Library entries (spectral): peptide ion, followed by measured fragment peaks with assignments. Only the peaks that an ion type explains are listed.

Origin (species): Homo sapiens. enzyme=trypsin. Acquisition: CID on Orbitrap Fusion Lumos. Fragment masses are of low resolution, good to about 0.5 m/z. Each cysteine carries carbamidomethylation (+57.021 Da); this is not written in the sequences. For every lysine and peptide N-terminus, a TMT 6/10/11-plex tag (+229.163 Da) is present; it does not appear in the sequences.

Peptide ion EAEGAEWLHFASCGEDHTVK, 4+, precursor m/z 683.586
357.24	11	y4^2
376.26	33	y1
414.97	14	y5^2
475.41	52	y2
476.37	14	y2 iso1
539.79	100	y12^3
559.33	11	b3
576.38	54	y3
577.41	26	y3 iso1
588.02	15	y8^2
616.31	10	b4
626.76	46	b9^2
631.37	47	y9^2
639.56	30	y14^3
667.08	86	y10^2
700.60	42	b10^2
713.57	14	y4
735.77	16	b11^2
740.24	44	y11^2
753.34	48	b18^3
779.62	12	b12^2
808.84	50	y12^2
816.39	74	b6
817.36	40	b6 iso1
859.41	18	b13^2
865.72	13	y13^2
952.71	35	b15^2
1002.45	35	b7
1003.46	25	b7 iso1
1009.80	22	b16^2
1115.50	56	b8
1116.52	46	b8 iso1
ID confidence: almost certain, 99%

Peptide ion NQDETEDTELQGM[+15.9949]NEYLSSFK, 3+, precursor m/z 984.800
376.28	62	y1
523.32	75	y2
610.34	57	y3
611.35	24	y3 iso1
697.36	100	y4
698.39	33	y4 iso1
711.07	28	y10^2
716.39	23	b4
795.58	36	b12^2
810.52	45	y5
811.46	18	y5 iso1
817.29	21	b5
946.48	29	b6 or y14^2
973.50	62	y6
974.54	16	y6 iso1
1061.42	12	b7
1072.44	39	b16^2
1128.81	56	b17^2
1144.51	16	b8-H2O
1162.57	22	b8
1216.60	18	y8
1291.56	42	b9
1292.56	33	b9 iso1
1404.56	48	b10
1405.52	40	b10 iso1
1420.65	22	y10
1532.64	66	b11
1533.61	60	b11 iso1
ID confidence: almost certain, 99%

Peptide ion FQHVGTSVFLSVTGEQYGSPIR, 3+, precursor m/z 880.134
385.30	40	y3
386.33	13	y3 iso1
472.33	58	y4
493.98	9	b7^2
529.36	49	y5
543.60	29	b8^2
617.24	93	b9^2
642.43	10	b3
673.77	94	b10^2
692.43	36	y6
717.32	51	b11^2
741.44	7	b4
766.79	19	b12^2
817.31	100	b13^2
820.44	19	y7
845.78	23	b14^2
910.40	32	b15^2
949.48	23	y8
974.34	49	b16^2
988.56	8	y9-H2O
989.53	8	y9-NH3
1006.49	81	y9
1055.90	42	b17^2
1084.45	63	b18^2
1090.52	11	y10-NH3
1091.58	7	y10-NH3 iso1
1107.56	83	y10
1127.94	61	b19^2
1206.57	14	y11
1293.60	24	y12
ID confidence: almost certain, 99%

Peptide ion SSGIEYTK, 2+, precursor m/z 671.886
376.19	14	y1 or a2
404.26	3	b2
461.22	4	b3
477.39	11	y2
478.30	4	y2 iso1
574.38	10	b4
640.40	100	y3
703.37	10	b5
769.42	9	y4
866.43	4	b6
1026.57	3	y7
ID confidence: almost certain, 99%

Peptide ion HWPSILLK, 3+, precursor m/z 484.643
245.28	2	y2^2
301.80	5	y3^2
325.78	6	b3^2
360.33	20	b4-H2O^2
367.30	7	b1
369.32	25	b4^2
376.32	73	y1
377.33	5	y1 iso1
416.89	100	b5-H2O^2
425.84	97	b5^2
441.32	2	y6-H2O^2
450.41	19	y6^2
473.36	12	b6-H2O^2
489.40	58	y2
490.39	6	y2 iso1
529.92	3	b7-H2O^2
538.96	52	b7^2
543.41	5	y7^2
553.30	19	b2
554.28	2	b2 iso1
602.43	49	y3
603.38	6	y3 iso1
715.53	7	y4
716.49	1	y4 iso1
719.33	2	b4-H2O
737.37	6	b4
738.33	1	b4 iso1
802.53	3	y5
850.44	15	b5
851.45	3	b5 iso1
963.52	3	b6
ID confidence: almost certain, 99%